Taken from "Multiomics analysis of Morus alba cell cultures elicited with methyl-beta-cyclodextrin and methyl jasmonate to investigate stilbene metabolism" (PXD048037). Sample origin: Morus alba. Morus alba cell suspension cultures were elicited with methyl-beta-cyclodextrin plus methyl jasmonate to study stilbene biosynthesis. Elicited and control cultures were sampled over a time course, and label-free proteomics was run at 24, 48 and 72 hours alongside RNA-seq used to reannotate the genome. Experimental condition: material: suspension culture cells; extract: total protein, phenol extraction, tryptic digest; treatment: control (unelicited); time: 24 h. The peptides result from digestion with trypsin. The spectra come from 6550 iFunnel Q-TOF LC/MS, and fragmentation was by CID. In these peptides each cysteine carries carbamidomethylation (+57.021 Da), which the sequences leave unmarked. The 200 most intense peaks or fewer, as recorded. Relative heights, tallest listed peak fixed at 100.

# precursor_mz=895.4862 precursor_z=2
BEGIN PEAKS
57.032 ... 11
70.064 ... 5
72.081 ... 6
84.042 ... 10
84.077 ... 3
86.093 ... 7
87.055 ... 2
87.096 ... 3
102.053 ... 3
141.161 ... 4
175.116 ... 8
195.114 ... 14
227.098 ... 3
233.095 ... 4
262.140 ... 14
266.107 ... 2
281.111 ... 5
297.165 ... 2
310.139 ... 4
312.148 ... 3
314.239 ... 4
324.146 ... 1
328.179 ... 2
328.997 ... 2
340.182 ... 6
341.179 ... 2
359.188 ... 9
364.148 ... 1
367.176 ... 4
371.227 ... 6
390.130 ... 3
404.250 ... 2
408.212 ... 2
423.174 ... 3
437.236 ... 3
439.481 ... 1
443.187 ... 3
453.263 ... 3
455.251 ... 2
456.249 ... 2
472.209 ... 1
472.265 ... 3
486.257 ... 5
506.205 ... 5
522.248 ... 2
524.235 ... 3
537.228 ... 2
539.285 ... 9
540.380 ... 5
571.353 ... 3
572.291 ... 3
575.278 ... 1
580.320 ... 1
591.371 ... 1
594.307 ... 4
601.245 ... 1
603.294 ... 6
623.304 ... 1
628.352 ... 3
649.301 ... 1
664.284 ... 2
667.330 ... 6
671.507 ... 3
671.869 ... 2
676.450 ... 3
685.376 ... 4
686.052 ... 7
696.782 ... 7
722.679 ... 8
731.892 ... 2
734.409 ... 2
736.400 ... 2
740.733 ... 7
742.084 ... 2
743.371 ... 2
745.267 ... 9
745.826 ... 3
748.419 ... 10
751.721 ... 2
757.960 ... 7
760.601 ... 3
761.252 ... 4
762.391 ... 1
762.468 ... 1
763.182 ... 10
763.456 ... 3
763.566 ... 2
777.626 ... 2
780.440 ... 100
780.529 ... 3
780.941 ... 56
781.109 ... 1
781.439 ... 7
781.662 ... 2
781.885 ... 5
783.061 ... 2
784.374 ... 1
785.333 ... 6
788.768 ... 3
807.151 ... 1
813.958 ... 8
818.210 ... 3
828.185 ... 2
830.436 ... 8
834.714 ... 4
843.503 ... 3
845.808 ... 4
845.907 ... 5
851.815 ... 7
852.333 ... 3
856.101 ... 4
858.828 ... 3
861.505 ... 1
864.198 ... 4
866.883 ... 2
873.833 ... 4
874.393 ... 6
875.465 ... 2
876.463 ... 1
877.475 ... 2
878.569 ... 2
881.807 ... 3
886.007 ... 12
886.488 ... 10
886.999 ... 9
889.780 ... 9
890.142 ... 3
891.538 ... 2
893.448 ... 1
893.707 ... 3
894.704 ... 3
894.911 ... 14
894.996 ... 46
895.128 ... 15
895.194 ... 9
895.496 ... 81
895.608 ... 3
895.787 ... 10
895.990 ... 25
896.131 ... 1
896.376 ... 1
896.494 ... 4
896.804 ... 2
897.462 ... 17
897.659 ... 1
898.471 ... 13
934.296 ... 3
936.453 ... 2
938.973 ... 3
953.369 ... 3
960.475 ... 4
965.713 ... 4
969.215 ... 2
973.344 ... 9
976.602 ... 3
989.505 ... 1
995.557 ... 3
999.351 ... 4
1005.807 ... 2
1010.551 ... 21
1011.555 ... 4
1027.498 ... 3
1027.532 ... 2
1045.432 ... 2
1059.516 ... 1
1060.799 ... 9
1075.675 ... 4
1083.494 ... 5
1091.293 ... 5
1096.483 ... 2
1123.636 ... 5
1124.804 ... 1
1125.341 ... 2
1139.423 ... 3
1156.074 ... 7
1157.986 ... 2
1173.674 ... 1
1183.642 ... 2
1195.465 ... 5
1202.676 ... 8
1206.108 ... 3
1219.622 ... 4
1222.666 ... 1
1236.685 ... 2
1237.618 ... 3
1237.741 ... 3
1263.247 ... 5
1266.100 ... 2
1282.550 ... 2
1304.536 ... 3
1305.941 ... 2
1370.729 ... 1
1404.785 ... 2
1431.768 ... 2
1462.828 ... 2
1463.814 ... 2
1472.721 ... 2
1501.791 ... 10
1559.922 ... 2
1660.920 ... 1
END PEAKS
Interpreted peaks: y14++ at 780.44 | y14++ 13C at 780.94 | y9+ at 1010.55 | y8+ at 897.46 | y2+ at 262.14 | y8+ 13C at 898.47 | p-H2O++ at 886.49 | y3+ at 359.19 | internal PDNVL at 539.29 | y14++ 13C2 at 781.44 | Imm-V at 72.08 | b6+ at 667.33 | Imm-P at 70.06 | y10+ at 1123.64 | b3-H2O+ at 310.14 | y9+ 13C at 1011.56 | b11+ at 1219.62 | a1+ at 102.05 | y13+ at 1462.83 | Imm-N at 87.06 | y4-NH3+ at 455.25 | y3-H2O+ at 341.18 | b13+ at 1431.77 | y15+ at 1660.92
Candidate peptides: {"ETPPELILPDNVLPDK": 0.98}
Elemental formula: C81H132N18O27
Calculated mass: 1788.9509 Da
Mass error: +3.9 ppm
Bond coverage: 9 of 15
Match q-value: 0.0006
Neutral mass: 1788.958 Da
Stretches of unproven order: P4-L6, P9-N11, V12-L13, D15-K16